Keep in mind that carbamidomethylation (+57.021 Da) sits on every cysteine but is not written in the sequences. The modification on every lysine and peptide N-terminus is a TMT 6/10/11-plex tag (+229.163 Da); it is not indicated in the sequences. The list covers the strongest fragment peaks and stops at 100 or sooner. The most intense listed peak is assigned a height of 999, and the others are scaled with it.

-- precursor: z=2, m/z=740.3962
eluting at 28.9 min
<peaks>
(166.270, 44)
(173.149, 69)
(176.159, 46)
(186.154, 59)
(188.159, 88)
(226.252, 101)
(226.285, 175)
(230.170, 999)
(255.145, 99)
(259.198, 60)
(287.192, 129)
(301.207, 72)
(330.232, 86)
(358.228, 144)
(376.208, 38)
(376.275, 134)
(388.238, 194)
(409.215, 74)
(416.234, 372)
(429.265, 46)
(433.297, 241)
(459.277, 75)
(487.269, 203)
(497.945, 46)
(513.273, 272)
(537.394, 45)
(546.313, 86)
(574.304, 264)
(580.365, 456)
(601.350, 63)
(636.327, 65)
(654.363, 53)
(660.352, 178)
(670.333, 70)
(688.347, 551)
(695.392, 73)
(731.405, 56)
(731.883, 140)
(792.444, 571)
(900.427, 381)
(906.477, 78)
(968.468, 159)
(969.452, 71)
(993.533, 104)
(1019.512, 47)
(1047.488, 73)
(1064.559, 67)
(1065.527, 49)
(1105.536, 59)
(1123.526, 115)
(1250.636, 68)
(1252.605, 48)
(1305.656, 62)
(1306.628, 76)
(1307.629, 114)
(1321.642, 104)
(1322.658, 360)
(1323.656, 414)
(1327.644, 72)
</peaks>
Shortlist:
1. GEASNPDFGK, 0.99
Mods: only the fixed ones; Elemental formula: C59[13C]8H104N14[15N]2O21; Theoretical neutral mass: 1478.7771 Da; Precursor error: +0.5 ppm; Protein: Solute carrier organic anion transporter family member 4A1 (SLCO4A1, Q96BD0); Protein positions: 358-367; Neutral mass: 1478.778 Da; Order not shown by the fragments: none
Peaks accounted for:
intact tag 230.17
a1 259.20
b1 287.19
y1 376.28
a2 388.24
b2 416.23
y2 433.30
a3 459.28
b3 487.27
b4 574.30
y3 580.37
a5 660.35
b5-H2O 670.33
b5 688.35
y4 695.39
p-NH3++ 731.88
y5 792.44
b7 900.43
b8 1047.49
y8 1064.56

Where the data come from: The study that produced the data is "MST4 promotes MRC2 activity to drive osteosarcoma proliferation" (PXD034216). Sample origin: Homo sapiens. Recorded for this sample: strain: SaOS-2; material: osteosarcoma cells; tmt mix: MST4 overexpression and empty vector control, three replicates each. Digestion enzyme: trypsin. MS2 spectra: HCD, acquired on Orbitrap Fusion.